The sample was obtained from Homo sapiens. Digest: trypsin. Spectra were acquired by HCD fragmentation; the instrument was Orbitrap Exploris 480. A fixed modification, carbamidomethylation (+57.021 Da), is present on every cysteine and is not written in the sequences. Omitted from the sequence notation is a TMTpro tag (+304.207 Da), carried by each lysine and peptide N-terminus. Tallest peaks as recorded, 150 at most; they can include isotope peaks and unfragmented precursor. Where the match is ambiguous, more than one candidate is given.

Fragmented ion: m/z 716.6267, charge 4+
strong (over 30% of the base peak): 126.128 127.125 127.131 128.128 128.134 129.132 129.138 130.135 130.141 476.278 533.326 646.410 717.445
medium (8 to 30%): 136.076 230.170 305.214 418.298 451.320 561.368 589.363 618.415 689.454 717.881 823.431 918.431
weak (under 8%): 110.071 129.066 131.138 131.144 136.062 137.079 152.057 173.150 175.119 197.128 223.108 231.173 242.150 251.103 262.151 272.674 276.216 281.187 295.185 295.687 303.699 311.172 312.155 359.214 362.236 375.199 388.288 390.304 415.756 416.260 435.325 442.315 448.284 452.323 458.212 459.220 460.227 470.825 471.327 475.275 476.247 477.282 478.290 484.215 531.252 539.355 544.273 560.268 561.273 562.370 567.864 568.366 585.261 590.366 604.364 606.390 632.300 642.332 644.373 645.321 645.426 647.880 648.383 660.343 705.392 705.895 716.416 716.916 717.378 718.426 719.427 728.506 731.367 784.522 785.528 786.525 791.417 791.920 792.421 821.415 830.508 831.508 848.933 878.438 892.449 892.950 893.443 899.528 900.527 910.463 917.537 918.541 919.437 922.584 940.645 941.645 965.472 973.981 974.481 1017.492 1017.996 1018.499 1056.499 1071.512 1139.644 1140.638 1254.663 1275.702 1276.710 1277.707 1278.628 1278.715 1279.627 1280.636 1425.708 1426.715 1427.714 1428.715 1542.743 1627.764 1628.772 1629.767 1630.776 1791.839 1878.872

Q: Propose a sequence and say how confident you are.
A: GNIQLSYSDGDDCGHGKK (confident, 99%)

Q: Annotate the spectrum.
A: y1 (451.320), y2^2 (442.315), y3 (940.645), y3^2 (470.825), y4^2 (539.355), y5^2 (567.864), y6^2 (647.880), y7^2 (705.392), y9^2 (791.417), y10^2 (848.933), y11^2 (892.449), y12^2 (973.981), y13^2 (1017.492), b1 (362.236), b2 (476.278), b3 (589.363), b5 (830.508), b6 (917.537), y12-NH3^2 (965.472), b6-H2O (899.528), a2 (448.284), a3 (561.368), imm H (110.071), imm Y (136.076), intact tag (305.214), reporter (126.128), reporter (127.125), reporter (127.131), reporter (128.128), reporter (128.134), reporter (129.132), reporter (129.138), reporter (130.135), reporter (130.141), reporter (131.138), reporter (131.144), imm Y iso1 (137.079), y1 iso1 (452.323), y3^2 iso1 (471.327), b2 iso1 (477.282), b2 iso2 (478.290), a3 iso1 (562.370), y5^2 iso1 (568.366), b3 iso1 (590.366), y6^2 iso1 (648.383), y7^2 iso1 (705.895), y9^2 iso1 (791.920), y9^2 iso2 (792.421), b5 iso1 (831.508), y11^2 iso1 (892.950), b6-H2O iso1 (900.527), b6 iso1 (918.541), y3 iso1 (941.645), y12^2 iso1 (974.481), y13^2 iso1 (1017.996), y13^2 iso2 (1018.499)